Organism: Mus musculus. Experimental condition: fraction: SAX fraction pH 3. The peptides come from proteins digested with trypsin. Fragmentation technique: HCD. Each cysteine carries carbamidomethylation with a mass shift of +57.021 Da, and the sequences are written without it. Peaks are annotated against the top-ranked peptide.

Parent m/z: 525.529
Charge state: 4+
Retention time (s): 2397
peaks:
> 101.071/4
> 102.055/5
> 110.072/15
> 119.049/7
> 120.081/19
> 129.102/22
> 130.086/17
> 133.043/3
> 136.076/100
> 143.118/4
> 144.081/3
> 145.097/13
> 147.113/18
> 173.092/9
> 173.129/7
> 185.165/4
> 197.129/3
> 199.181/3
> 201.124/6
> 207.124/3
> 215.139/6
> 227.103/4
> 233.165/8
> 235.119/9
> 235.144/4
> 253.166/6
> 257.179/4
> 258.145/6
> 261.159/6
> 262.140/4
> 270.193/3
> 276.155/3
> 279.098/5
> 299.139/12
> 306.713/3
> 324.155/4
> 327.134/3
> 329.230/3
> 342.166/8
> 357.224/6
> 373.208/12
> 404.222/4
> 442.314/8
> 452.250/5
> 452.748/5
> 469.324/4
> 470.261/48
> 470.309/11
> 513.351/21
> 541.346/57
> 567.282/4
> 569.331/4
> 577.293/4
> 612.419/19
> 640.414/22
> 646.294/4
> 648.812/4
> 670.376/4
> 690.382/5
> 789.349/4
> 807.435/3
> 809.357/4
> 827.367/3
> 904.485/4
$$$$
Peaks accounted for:
  147.113 y1
  276.155 y2
  373.208 y3
  470.261 y4
  569.331 y5
  670.376 y6
  807.435 y7
  404.222 y7++
  904.485 y8
  452.748 y8++
  567.282 y10++
  648.812 y11++
  270.193 b2
  357.224 b3
  470.309 b4
  541.346 b5
  640.414 b6
  129.102 y1-H2O
  130.086 y1-NH3
  258.145 y2-H2O
  452.250 y4-H2O
  253.166 b2-NH3
  329.230 a3
  442.314 a4
  513.351 a5
  612.419 a6
  173.129 internal-SI-CO
  197.129 internal-VP
  201.124 internal-SI
  207.124 internal-PH-CO
  227.103 internal-PE
  235.119 internal-PH
  279.098 internal-YD
  299.139 internal-YY-CO
  324.155 internal-PPE
  327.134 internal-YY
  102.055 Imm-E
  110.072 Imm-H
  136.076 Imm-Y
Plausible peptides:
1. LRSIAVYYDNPHTVPPEK | almost certain, 99%
Modified residues: none | Bonds covered: 15 of 17 | From protein: Testis-expressed protein 264 homolog (Tex264, E9Q137) | Position in protein: 74-91 | Species: Mus musculus | Neutral mass: 2098.087 Da | Order not shown by the fragments: L1-R2, D9-N10